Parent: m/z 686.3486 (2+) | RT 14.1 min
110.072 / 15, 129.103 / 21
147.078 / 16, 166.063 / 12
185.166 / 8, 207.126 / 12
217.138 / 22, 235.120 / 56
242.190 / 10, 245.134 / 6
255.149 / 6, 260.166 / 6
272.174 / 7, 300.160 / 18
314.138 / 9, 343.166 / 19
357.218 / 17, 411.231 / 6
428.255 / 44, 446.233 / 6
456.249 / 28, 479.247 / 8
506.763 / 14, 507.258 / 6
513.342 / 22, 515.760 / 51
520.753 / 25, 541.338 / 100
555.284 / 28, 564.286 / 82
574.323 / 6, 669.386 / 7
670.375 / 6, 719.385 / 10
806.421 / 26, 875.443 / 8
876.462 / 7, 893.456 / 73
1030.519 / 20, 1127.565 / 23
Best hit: MLPHSSGYINPR (near certain)
PTMs: none
Molecular formula: C60H94N18O17S
Calculated mass: 1370.6765 Da
Explained intensity: 52%
Bonds covered: 6 of 11
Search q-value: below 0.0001
From protein: asparagine synthase (glutamine-hydrolyzing) (asnB, A0A4P6HH42)
Explained peaks: [(110.072, "Imm-H"), (207.126, "internal-PH-CO"), (217.138, "a2"), (235.120, "internal-PH"), (245.134, "b2"), (255.149, "y2-NH3"), (272.174, "y2"), (479.247, "b4"), (515.760, "y9 2+"), (555.284, "y10-H2O 2+"), (564.286, "y10 2+"), (719.385, "y6"), (806.421, "y7"), (875.443, "y8-H2O"), (893.456, "y8"), (1030.519, "y9"), (1127.565, "y10")]

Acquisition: The digestion used trypsin. The mass spectrometer used was Orbitrap Exploris 480, with HCD as the fragmentation method.